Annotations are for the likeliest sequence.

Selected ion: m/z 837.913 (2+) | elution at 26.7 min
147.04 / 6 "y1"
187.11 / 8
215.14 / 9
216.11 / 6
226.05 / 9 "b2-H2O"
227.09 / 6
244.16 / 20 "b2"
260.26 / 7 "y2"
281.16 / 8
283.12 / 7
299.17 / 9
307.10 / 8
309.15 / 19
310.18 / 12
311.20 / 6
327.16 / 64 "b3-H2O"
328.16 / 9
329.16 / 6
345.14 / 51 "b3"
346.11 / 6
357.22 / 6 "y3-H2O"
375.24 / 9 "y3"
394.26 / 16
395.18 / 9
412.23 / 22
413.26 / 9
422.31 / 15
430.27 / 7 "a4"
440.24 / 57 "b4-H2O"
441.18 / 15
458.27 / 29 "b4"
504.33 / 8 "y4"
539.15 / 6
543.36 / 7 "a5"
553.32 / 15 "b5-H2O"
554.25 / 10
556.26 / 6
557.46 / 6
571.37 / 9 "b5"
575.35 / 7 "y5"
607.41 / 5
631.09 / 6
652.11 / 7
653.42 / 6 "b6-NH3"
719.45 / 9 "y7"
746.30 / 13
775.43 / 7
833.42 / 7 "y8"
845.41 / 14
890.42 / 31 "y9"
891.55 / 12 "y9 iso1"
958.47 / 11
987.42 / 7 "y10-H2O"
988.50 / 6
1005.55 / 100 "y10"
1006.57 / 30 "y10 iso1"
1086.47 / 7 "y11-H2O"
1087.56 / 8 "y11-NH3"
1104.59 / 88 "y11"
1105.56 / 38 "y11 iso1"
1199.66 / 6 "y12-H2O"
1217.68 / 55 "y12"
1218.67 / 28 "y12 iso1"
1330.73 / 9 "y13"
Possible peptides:
1. ENTIIVDGNGSAEDIK | 0.99
Explained intensity: 71%
Source protein: Chaperonin GroEL (groEL, B8I5W0)
Residues: 326-341
Order not shown by the fragments: E1-N2, G10-S11

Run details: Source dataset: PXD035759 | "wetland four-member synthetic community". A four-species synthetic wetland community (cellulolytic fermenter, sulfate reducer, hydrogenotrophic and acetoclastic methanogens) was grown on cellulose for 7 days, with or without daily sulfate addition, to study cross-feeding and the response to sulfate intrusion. Experimental condition: organism: Ruminiclostridium cellulolyticum + Desulfovibrio vulgaris + Methanospirillum hungatei + Methanosaeta concilii; strain: H10 + Hildenborough + JF-1 + GP6; material: cells (quad-culture cell pellet); medium: modified VM medium with 10 g/L cellulose. Proteins were proteolysed with trypsin. Instrument used: LTQ Orbitrap Elite. Fragmentation used: HCD. Fragment tolerance: 0.5 m/z.